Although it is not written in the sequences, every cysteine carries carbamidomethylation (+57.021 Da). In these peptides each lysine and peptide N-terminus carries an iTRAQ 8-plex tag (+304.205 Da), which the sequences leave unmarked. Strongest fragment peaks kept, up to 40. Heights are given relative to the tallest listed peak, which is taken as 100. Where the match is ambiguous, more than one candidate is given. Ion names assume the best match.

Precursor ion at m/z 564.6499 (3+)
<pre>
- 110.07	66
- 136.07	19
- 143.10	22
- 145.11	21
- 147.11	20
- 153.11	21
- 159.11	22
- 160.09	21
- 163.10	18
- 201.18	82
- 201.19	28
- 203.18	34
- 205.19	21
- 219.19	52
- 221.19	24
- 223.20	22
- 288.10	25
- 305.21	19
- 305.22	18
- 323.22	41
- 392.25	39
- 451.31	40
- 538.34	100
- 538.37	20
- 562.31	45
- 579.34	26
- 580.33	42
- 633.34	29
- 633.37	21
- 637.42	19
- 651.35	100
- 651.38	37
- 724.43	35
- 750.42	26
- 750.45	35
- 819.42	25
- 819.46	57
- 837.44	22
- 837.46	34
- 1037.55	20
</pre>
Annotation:
- 451.31: y1
- 538.34: y2
- 637.42: y3
- 392.25: b1
- 580.33: b3
- 651.35: b4
- 750.42: b5
- 837.46: b6
- 562.31: b3-H2O
- 633.34: b4-H2O
- 819.46: b6-H2O
Rank 1: SSTAVSMSVSK
Certainty: firm
Elemental formula: C57[13C]14H126N18[15N]2O24S
Error: -6.3 ppm
Matched intensity: 39%
Bonds covered: 8 of 10

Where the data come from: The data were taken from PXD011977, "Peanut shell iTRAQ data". The specimen is from Arachis hypogaea. Experimental condition: run type: fraction series; material: shell; extract: high-pH reversed-phase peptide fraction; itraq channels: mixed treatment conditions. The proteins underwent trypsin digestion. Measured on TripleTOF 5600.